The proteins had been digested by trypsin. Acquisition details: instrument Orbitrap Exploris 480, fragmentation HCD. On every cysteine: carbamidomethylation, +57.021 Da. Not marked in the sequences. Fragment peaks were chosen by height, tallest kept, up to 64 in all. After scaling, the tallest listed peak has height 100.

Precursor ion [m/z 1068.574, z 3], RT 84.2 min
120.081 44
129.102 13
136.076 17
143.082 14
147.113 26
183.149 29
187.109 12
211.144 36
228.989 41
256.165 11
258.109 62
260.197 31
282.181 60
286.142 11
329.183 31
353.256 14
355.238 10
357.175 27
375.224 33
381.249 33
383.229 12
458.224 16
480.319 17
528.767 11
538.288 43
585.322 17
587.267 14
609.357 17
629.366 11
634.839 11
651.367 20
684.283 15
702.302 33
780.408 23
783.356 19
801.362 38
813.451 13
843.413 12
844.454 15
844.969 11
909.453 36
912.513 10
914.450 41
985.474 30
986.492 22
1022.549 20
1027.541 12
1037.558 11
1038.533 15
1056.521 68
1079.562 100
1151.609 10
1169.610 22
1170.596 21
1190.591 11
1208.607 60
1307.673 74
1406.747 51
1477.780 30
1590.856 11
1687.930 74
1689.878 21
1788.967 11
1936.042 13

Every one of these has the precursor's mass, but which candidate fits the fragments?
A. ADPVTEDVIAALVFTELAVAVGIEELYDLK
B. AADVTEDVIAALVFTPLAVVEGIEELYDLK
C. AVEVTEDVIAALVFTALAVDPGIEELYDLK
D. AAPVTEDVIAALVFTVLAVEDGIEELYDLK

B, AADVTEDVIAALVFTPLAVVEGIEELYDLK. b and y ions matched to peaks: 9 for A, 29 for B, 11 for C and 12 for D.

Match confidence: firm
Peak assignments: 120.081 (immonium F); 129.102 (y1-H2O); 136.076 (immonium Y); 143.082 (b2); 147.113 (y1); 183.149 (internal PL-CO); 211.144 (internal PL); 256.165 (internal IAA); 258.109 (b3); 260.197 (y2); 282.181 (internal PLA); 286.142 (internal ADV); 329.183 (a4); 357.175 (b4); 375.224 (y3); 381.249 (internal PLAV); 383.229 (internal TPLA); 458.224 (b5); 480.319 (internal PLAVV); 538.288 (y4); 587.267 (b6); 609.357 (internal PLAVVE); 651.367 (y5); 684.283 (b7-H2O); 702.302 (b7); 780.408 (y6); 783.356 (b8-H2O); 801.362 (b8); 844.454 (y15^2+); 909.453 (y7); 914.450 (b9); 985.474 (b10); 1022.549 (y8); 1056.521 (b11); 1079.562 (y9); 1151.609 (b12-H2O); 1169.610 (b12); 1190.591 (y10-H2O); 1208.607 (y10); 1307.673 (y11); 1406.747 (y12); 1477.780 (y13); 1590.856 (y14); 1687.930 (y15); 1788.967 (y16); 1936.042 (y17)